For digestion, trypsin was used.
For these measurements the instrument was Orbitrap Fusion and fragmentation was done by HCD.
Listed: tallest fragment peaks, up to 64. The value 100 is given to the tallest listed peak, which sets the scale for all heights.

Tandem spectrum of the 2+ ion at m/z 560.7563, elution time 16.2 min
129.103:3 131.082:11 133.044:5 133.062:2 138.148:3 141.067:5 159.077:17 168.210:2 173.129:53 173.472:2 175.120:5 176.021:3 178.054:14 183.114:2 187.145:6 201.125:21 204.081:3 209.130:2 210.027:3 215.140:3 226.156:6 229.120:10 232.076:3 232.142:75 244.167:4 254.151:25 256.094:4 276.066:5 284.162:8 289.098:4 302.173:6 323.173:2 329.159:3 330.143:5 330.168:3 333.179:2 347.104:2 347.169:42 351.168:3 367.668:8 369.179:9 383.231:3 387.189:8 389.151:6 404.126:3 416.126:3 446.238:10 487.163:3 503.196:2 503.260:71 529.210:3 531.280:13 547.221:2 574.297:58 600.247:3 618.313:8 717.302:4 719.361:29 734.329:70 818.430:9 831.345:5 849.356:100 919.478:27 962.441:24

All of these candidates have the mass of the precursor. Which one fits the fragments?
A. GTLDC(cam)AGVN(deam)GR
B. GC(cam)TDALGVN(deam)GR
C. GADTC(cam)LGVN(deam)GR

GTLDC(cam)AGVN(deam)GR, candidate A. Matched b and y ions stand at 13 for A, 5 for B and 5 for C.

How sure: 99%
Matched peaks:
* 131.082 = a2
* 133.044 = C(cam) immonium
* 141.067 = b2-H2O
* 159.077 = b2
* 175.120 = y1
* 187.145 = TL-CO internal
* 201.125 = LD-CO internal
* 204.081 = C(cam)A-CO internal
* 215.140 = TL internal
* 229.120 = LD internal
* 232.076 = C(cam)A internal
* 232.142 = y2
* 244.167 = a3
* 254.151 = b3-H2O
* 276.066 = DC(cam) internal
* 289.098 = C(cam)AG internal
* 329.159 = y3-H2O
* 330.143 = y3-NH3
* 330.168 = TLD internal
* 347.104 = DC(cam)A internal
* 347.169 = y3
* 367.668 = y7++
* 369.179 = b4-H2O
* 387.189 = b4
* 389.151 = LDC(cam) internal
* 404.126 = DC(cam)AG internal
* 446.238 = y4
* 503.260 = y5
* 529.210 = b5-H2O
* 547.221 = b5
* 574.297 = y6
* 600.247 = b6-H2O
* 717.302 = y7-NH3
* 734.329 = y7
* 831.345 = y8-H2O
* 849.356 = y8
* 962.441 = y9